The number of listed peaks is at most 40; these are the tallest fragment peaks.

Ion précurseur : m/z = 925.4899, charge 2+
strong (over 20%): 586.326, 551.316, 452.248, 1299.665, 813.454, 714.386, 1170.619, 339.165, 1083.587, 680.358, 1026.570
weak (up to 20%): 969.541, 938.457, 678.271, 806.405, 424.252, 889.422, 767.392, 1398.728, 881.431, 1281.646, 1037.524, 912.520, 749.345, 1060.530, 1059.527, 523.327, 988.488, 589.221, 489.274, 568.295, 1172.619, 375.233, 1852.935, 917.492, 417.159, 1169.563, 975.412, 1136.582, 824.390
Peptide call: SPPAVVEEKWKPQAQR
Chance of being right: 0.60
Peak annotations: 1170.619 [y9]; 1299.665 [y10]; 1398.728 [y11]; 452.248 [b5]; 551.316 [b6]; 680.358 [b7]; 1281.646 [y10-H2O]; 424.252 [a5]

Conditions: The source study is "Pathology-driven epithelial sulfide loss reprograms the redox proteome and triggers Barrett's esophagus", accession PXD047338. Sample source (organism): Homo sapiens. Conditions of this sample: material: esophageal biopsy. The proteins were cleaved with trypsin. Instrument = timsTOF Pro 2.